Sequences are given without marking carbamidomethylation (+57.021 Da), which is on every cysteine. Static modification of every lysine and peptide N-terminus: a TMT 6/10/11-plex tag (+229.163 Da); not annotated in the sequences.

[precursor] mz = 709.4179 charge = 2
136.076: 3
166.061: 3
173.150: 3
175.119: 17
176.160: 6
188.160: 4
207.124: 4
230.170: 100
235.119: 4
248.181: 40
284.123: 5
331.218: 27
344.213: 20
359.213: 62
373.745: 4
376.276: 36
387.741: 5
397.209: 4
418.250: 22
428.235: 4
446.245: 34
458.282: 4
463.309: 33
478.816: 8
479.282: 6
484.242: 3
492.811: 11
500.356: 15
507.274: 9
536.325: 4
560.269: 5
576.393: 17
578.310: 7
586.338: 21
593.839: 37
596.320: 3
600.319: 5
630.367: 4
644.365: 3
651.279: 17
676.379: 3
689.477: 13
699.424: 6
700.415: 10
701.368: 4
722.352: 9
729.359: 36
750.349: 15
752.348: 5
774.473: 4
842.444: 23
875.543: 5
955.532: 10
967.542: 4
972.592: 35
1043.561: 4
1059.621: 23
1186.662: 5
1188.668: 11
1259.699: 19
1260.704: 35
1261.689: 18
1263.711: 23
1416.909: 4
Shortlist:
#1 ESPGELISK, probability 99%
Mods: only the fixed ones
Error: -1.2 ppm
Share of listed intensity explained: 54%
Cleavages seen: 8 of 8
Protein: Nesprin-2 (SYNE2, Q8WXH0)
Taxon: Homo sapiens
Observed mass: 1416.821 Da
Residues the ladder does not order: none
Fragment assignments: 376.276 = y1 | 463.309 = y2 | 576.393 = y3 | 689.477 = y4 | 875.543 = y6 | 972.592 = y7 | 1059.621 = y8 | 359.213 = b1 | 446.245 = b2 | 600.319 = b4 | 729.359 = b5 | 842.444 = b6 | 955.532 = b7 | 428.235 = b2-H2O | 331.218 = a1 | 418.250 = a2 | 701.368 = a5 | 700.415 = precursor-H2O^2 | 284.123 = int(PGE) | 397.209 = int(PGEL) | 230.170 = cleaved tag

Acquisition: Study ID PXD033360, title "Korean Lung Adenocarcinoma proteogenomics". Source species: Homo sapiens. Protease for the digest: trypsin. Mass spectrometer Q Exactive, fragmentation HCD.